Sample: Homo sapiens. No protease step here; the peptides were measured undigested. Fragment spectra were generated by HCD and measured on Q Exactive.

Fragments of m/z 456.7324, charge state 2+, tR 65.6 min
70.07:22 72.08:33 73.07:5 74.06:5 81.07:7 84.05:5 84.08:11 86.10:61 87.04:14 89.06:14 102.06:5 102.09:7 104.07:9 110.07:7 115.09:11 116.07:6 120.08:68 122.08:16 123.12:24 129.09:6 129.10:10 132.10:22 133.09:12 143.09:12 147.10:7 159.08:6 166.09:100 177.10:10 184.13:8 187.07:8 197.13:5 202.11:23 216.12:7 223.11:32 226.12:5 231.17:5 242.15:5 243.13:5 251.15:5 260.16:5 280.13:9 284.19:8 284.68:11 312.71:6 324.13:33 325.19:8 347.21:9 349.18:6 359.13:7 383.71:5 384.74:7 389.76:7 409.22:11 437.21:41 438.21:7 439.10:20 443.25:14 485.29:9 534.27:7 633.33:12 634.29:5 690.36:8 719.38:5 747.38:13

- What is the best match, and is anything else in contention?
    GEHLPVGGF 0.99

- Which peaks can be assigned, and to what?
  immonium P at 70.07, immonium V at 72.08, immonium E-H2O at 84.05, immonium L/I at 86.10, immonium E at 102.06, immonium H at 110.07, immonium F at 120.08, a2 at 159.08, y1 at 166.09, b2 at 187.07, int PV at 197.13, y2 at 223.11, int HL at 251.15, y3 at 280.13, b3 at 324.13, a4 at 409.22, b4 at 437.21, b5 at 534.27, b6 at 633.33, b7 at 690.36, a8 at 719.38, b8 at 747.38

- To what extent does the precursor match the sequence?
  By calculation the m/z is 456.7323, which means an error of +0.1 ppm.

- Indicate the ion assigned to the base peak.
  m/z 166.09 = y1; the last residue (F), charge 1+.

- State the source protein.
  E3 ubiquitin-protein ligase RNF38 (RNF38, Q9H0F5), residues 316 to 324.